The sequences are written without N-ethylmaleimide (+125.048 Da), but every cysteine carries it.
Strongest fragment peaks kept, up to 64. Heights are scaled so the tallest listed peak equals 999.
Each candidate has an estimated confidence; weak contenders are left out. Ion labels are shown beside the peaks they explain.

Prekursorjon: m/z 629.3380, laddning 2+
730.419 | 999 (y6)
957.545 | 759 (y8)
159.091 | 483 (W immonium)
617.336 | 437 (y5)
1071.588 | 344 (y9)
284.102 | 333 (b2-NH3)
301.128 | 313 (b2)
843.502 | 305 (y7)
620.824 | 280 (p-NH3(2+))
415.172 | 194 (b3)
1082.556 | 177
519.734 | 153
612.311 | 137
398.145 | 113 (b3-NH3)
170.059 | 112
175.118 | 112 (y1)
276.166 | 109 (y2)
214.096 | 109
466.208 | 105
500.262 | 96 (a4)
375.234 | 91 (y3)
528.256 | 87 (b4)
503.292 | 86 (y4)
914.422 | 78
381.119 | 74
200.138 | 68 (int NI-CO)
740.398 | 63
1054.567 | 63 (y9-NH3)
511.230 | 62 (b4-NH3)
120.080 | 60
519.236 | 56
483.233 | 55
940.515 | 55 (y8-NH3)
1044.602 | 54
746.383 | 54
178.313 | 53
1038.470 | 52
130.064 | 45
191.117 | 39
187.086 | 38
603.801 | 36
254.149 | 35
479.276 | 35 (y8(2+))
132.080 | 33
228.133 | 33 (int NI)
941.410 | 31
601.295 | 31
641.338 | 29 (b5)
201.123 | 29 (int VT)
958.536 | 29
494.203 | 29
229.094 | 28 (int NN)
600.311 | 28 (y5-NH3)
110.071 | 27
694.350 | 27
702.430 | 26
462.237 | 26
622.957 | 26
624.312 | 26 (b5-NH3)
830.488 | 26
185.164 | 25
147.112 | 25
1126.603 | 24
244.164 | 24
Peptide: WNNILNQVTR (very high, 99%)
Mods: none; Chemical formula: C55H88N18O16; Error: -0.9 ppm; Cleavages seen: 9 of 9; Observed mass: 1256.661 Da; Residues whose order the peaks leave open: none

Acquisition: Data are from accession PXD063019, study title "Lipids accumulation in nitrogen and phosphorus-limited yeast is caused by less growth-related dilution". The study covers Yarrowia lipolytica and Rhodotorula toruloides. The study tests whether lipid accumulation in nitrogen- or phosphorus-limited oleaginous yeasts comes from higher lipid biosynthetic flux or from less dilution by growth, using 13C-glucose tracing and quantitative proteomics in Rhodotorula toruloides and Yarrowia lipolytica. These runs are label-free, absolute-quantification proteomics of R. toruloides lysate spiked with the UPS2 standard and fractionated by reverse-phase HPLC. Proteolysis: trypsin. Fragmentation type: HCD.